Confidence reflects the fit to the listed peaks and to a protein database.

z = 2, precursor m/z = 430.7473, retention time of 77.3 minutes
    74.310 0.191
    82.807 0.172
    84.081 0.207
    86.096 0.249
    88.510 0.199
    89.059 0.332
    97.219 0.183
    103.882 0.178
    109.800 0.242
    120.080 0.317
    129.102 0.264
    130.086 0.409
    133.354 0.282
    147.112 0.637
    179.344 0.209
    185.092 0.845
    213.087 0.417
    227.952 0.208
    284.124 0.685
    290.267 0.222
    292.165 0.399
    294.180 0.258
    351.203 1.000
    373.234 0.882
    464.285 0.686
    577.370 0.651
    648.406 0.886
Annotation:
147.112 y1
294.180 y2
351.203 y3
464.285 y4
577.370 y5
648.406 y6
373.234 y7++
213.087 b2
284.124 b3
129.102 y1-H2O
130.086 y1-NH3
185.092 a2
84.081 imm K-NH3
86.096 imm L/I
120.080 imm F
Leading candidate: DPALLGFK - 0.99
Formula: C41H65N9O11
Share of listed intensity explained: 75%
Backbone bonds with an ion: 7 of 7
Termini: one end was not made by the enzyme

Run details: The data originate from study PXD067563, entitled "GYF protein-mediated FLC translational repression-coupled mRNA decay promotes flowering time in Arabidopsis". The material is from Arabidopsis thaliana. The sample: material: seedlings; time: 1 week old; genotype: gyf-1 complemented with pGYF1-GYF1-GFP; treatment: GFP-Trap pull-down; extract: GFP-Trap immunoprecipitate, on-bead digest. Protease used: trypsin. MS/MS on Orbitrap Eclipse, fragmentation by HCD.